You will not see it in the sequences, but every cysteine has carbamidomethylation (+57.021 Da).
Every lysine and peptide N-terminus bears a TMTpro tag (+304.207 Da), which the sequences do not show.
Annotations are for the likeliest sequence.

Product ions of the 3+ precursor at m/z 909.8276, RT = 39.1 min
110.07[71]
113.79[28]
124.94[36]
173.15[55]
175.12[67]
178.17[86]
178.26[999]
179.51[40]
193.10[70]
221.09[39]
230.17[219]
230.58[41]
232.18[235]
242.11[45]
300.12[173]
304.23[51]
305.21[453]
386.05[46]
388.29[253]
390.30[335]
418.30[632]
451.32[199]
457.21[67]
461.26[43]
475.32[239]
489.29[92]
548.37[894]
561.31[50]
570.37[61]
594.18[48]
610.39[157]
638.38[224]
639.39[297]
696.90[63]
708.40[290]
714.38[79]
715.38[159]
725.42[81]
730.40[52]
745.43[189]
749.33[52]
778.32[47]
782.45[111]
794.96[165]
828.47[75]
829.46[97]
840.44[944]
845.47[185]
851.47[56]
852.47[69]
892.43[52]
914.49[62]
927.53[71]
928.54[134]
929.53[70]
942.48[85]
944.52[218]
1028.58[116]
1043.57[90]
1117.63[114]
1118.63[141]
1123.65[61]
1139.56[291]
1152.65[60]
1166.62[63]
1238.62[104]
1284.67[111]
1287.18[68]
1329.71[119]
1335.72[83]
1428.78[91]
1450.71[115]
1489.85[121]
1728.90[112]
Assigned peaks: b5 840.44, y2 548.37, b1 418.30, intact tag 305.21, a1 390.30, y5++ 639.39, b8 1139.56, y3 708.40, b2 475.32, b3 638.38, y11++ 944.52, y1 451.32, y7++ 745.43, y4 845.47, internal SDP 300.12, y8++ 794.96, a3 610.39, y7 1489.85, b11 1450.71, internal PDKH 782.45, b9 1238.62, internal PDKHC 942.48, b4 725.42, imm H 110.07, internal GY-CO 193.10, y9++ 852.47, y6++ 696.90, internal KH 570.37, internal KHC 730.40, internal GY 221.09
Assignment: IGYSDPSDVPDKHCPK (firm, 99%)
Precursor mass error: +3.3 ppm; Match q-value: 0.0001; From protein: Titin (Ttn, A2ASS6); Location: 21459-21474; Organism: Mus musculus; Order taken from the database: P6-S7

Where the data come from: Sample source (organism): Mus musculus. Peptides were produced with trypsin as the protease. The peptide ions were fragmented by HCD; the mass spectrometer was Orbitrap Fusion Lumos.